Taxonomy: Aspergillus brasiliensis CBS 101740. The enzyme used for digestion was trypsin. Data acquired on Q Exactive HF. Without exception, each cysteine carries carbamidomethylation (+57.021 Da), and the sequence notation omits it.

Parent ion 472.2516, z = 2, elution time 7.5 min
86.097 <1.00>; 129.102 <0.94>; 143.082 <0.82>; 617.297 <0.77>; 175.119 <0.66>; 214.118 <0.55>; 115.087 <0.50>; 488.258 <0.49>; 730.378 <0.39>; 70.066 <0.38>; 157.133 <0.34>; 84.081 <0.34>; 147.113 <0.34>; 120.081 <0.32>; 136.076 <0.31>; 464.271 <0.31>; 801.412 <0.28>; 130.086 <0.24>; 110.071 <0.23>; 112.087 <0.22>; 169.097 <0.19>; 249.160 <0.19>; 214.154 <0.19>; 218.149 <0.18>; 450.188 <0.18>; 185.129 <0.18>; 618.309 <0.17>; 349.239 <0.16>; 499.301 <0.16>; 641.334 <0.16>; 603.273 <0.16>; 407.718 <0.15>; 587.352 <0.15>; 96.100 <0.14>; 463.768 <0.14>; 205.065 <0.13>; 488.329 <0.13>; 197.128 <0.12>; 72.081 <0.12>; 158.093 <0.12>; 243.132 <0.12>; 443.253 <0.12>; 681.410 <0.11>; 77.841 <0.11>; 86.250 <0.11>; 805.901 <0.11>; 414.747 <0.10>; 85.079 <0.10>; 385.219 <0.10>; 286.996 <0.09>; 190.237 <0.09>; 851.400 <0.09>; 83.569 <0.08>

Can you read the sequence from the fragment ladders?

Charge 2+ and m/z 472.2516 put the neutral mass of the precursor at 942.489 Da.

y fragments, read from the C-terminus, starting with one water and one proton (19.018):
y1 175.119: +156.101 = R
y 488.258: +313.139 = residues left unassigned
y 617.297: +129.039 = E
y 730.378: +113.081 = L/I
y 801.412: +71.034 = A
What remains between the final y ion and the whole peptide (MH+)? 142.08 = possibly A + A

b ladder as read from the N-terminus, with a proton (1.007) as the base:
b2 143.082: +142.075 = possibly A + A
b3 214.118: +71.036 = A
b 641.334: +427.216 = residues left unassigned
MH+ minus water minus the last b ion: 284.15 = tentatively Q + R, order unknown

Given the precursor mass, the b ion at 641.334 and the y ion at 488.258 break bonds that are 185.09 apart: tentatively A + N, or G + Q, order unknown
Given the precursor mass, the b ion at 641.334 and the y ion at 175.119 break bonds that are 128.05 apart: Q

Reading, N- to C-terminus: {142.075}ALE{185.09}QR (unresolved stretches are given as masses). Read L as L or I.

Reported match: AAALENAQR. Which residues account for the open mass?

- AA: calculated 142.074, observed 142.075
- NA: calculated 185.080, observed 185.09
The peptide's calculated mass is 942.488 Da.

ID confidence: 99%
Interpreted peaks: immonium L/I 86.097, immonium R-NH3 112.087, a2 115.087, b2 143.082, internal AL-CO 157.133, y1-NH3 158.093, y1 175.119, internal AL 185.129, b3 214.118, internal LE 243.132, y4 488.258, y5 617.297, b7 641.334, y6 730.378, y7 801.412